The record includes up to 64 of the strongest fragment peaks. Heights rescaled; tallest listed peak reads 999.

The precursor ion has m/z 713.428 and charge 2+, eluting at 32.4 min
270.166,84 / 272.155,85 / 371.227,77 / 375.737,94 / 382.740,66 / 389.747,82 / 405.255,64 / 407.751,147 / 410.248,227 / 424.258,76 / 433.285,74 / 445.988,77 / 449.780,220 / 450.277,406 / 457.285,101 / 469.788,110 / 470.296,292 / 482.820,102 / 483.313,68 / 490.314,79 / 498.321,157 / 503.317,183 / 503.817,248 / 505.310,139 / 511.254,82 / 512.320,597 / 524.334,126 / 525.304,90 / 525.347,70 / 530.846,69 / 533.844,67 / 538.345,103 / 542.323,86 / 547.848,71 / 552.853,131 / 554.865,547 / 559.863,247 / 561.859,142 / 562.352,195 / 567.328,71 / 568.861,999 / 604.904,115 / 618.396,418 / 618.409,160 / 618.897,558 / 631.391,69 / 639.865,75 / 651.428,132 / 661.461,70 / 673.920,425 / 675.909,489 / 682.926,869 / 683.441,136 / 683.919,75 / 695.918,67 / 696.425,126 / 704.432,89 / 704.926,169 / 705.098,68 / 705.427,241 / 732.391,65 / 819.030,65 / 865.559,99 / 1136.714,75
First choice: RPGVKLTLSALVDG
Confidence: 0.99
PTMs: none
Intensity explained: 37%
Cleavages seen: 8 of 13
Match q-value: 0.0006
Protein: Non-selective voltage-gated ion channel VDAC2 (Vdac2, Q60930)
Organism: Mus musculus
Observed mass: 1424.841 Da
Residues the ladder does not order: R1-V4, T7-L8, S9-A10
Matched peaks: 371.227 = SALV internal; 410.248 = b4; 433.285 = b8++; 503.317 = b10-H2O++; 512.320 = b10++; 538.345 = b5; 559.863 = b11-H2O++; 568.861 = b11++; 618.396 = b12++; 618.897 = b12++ 13C; 651.428 = b6; 675.909 = b13++; 865.559 = b8; 1136.714 = b11

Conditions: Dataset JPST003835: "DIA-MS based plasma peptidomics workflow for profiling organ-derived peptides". Source organism: Mus musculus. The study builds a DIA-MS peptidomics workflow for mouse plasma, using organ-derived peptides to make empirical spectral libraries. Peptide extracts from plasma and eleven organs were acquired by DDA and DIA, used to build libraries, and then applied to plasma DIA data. Experimental condition: material: pancreas; extract: endogenous peptide extract. These are peptides measured without any protease digest. Measurements were performed with timsTOF HT as the instrument.